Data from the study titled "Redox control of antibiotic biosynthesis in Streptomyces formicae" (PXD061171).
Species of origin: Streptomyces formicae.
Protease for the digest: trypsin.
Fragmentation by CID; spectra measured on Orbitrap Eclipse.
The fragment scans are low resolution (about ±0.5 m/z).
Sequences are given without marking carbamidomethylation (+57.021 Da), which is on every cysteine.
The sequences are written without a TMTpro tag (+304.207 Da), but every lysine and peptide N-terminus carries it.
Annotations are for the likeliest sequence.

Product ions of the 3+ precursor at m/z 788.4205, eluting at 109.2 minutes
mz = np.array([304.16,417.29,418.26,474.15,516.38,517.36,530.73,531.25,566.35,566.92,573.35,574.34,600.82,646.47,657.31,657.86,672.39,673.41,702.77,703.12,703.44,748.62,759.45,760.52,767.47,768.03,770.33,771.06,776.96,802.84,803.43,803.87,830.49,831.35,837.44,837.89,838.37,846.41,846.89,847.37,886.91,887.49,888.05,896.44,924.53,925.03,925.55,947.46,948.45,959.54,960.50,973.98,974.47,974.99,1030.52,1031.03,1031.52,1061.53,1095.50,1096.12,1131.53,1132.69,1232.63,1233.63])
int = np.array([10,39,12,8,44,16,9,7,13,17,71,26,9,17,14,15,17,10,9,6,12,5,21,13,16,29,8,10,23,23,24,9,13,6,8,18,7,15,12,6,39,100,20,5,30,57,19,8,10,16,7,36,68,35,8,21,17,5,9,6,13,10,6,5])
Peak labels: 304.16 y(2); 417.29 y(3); 418.26 y(3) M+1; 516.38 y(4); 517.36 y(4) M+1; 573.35 y(5); 574.34 y(5) M+1; 646.47 b(9)^2+; 672.39 y(6); 702.77 b(10)^2+; 759.45 y(7); 760.52 y(7) M+1; 767.47 b(11)^2+; 802.84 b(12)^2+; 830.49 y(8); 831.35 y(8) M+1; 837.44 b(13)-18^2+; 846.41 b(13)^2+; 886.91 b(14)-18^2+; 896.44 b(14)^2+; 924.53 b(15)^2+; 947.46 b(6); 959.54 y(9); 960.50 y(9) M+1; 974.47 b(16)^2+; 1031.03 b(17)^2+; 1131.53 b(8); 1132.69 b(8) M+1; 1232.63 y(11); 1233.63 y(11) M+1
Peptide call: EELAAELACLEASVGVLER
Posterior probability: 99%
Modified residues: only the fixed ones | Calculated mass: 2362.2375 Da | Matched intensity: 50% | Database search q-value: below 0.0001 | From protein: RelA/SpoT domain protein (KY5_6240, A0A291QI73) | Residues: 230-248 | Organism: Streptomyces formicae | Neutral mass: 2362.240 Da